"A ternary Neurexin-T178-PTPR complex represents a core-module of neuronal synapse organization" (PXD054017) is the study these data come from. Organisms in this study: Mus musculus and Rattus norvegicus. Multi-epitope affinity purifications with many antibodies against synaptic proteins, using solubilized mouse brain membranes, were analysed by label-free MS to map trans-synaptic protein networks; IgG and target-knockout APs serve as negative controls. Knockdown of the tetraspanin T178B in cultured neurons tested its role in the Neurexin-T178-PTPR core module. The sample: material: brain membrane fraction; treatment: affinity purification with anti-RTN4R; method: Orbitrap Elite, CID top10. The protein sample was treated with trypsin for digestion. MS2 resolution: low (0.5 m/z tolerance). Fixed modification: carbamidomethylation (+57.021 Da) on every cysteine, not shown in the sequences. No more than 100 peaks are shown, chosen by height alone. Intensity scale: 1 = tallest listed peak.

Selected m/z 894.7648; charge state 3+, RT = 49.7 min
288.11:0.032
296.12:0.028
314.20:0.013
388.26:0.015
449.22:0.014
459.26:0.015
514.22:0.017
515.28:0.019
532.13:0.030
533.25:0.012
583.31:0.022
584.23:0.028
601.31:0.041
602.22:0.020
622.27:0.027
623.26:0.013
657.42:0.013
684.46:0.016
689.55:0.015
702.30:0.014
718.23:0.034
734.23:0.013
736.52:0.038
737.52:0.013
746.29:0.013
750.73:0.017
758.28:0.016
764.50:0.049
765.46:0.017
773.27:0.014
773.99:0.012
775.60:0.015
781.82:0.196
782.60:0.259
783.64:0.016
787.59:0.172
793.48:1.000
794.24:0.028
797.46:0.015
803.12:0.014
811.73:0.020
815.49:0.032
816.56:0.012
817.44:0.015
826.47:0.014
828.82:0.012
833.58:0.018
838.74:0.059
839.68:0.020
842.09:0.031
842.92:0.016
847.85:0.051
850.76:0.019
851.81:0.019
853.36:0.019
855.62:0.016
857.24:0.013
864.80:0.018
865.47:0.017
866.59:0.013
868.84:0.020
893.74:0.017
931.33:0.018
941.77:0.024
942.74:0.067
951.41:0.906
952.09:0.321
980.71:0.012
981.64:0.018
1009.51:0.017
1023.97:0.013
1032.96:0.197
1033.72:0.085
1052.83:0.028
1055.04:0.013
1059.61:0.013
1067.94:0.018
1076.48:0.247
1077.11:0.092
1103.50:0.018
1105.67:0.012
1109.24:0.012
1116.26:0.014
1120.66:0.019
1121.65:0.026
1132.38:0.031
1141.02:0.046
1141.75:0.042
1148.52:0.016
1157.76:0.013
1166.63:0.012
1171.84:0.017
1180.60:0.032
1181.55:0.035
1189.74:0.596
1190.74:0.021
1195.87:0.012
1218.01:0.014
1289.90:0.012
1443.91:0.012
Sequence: [Formyl]-NYPESYPQLPRDETVENPHLQK
ID confidence: fairly confident, 85%
Runners-up: anything else, doubtful, 15%
Modifications: formylation on the N-terminus; Monoisotopic mass: 2681.2722 Da; Share of listed intensity explained: 50%; Bond coverage: 9 of 21; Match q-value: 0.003; Residues whose order the peaks leave open: N1-Y2, P7-Q8, P10-E16, P18-K22
Identified fragments: 288.11 -> b2-H2O | 532.13 -> b4 | 533.25 -> b4 iso1 | 601.31 -> b5-H2O | 602.22 -> b5-H2O iso1 | 622.27 -> y5 | 623.26 -> y5 iso1 | 736.52 -> y6 | 737.52 -> y6 iso1 | 764.50 -> b6-H2O | 765.46 -> b6-H2O iso1 | 781.82 -> y13++ | 793.48 -> y20+++ | 838.74 -> y14++ | 951.41 -> y16++ | 1032.96 -> y17++ | 1076.48 -> y18++ | 1141.02 -> y19++